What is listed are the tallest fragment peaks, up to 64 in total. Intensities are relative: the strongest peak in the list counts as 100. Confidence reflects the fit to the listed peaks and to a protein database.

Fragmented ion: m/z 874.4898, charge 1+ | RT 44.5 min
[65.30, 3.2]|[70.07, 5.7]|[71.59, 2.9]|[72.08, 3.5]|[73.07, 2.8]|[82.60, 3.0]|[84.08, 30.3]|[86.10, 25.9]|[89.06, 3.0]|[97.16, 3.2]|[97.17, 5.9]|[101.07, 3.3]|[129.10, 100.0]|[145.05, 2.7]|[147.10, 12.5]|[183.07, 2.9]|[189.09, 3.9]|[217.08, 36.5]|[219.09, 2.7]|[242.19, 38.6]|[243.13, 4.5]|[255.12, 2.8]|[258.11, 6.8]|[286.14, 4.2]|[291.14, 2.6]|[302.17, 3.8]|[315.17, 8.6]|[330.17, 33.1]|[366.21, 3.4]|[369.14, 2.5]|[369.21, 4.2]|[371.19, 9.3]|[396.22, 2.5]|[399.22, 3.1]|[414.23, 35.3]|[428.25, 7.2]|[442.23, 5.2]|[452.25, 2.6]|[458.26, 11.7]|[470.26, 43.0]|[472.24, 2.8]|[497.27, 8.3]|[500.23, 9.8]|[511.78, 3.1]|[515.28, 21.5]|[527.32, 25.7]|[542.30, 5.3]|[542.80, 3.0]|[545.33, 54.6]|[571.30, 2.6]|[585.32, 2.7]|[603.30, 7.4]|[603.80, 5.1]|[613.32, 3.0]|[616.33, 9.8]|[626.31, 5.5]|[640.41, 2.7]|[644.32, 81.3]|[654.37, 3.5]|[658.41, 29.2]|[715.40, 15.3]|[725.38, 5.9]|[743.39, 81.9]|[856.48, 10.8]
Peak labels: 545.33 -> y5; 658.41 -> y6; 217.08 -> b2; 330.17 -> b3; 458.26 -> b4; 515.28 -> b5; 644.32 -> b6; 743.39 -> b7; 399.22 -> y4-H2O; 527.32 -> y5-H2O; 640.41 -> y6-H2O; 497.27 -> b5-H2O; 626.31 -> b6-H2O; 725.38 -> b7-H2O; 189.09 -> a2; 302.17 -> a3; 616.33 -> a6; 715.40 -> a7; 856.48 -> precursor-H2O; 242.19 -> int(IK); 243.13 -> int(EI); 286.14 -> int(GEV); 315.17 -> int(KGE); 414.23 -> int(KGEV); 428.25 -> int(EIKG); 72.08 -> imm. V; 84.08 -> imm. K-NH3; 86.10 -> imm. L/I
Peptide: SEIKGEVL (0.99)
Calculated mass: 873.4807 Da
Matched intensity: 68%
Source protein: Protein OS-9 (OS9, Q13438)
Stretches of unproven order: S1-E2

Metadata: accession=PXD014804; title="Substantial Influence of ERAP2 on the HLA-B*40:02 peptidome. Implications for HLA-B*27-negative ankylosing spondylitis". Species: Homo sapiens. Experimental condition: strain: HMy2.C1R transfected with HLA-B*40:02; material: B lymphoblastoid cells; extract: HLA class I-bound peptides (W6/32 immunoaffinity, acid elution). A protease was not used on the sample before the peptides were measured. How were the spectra acquired? On Q Exactive, using HCD.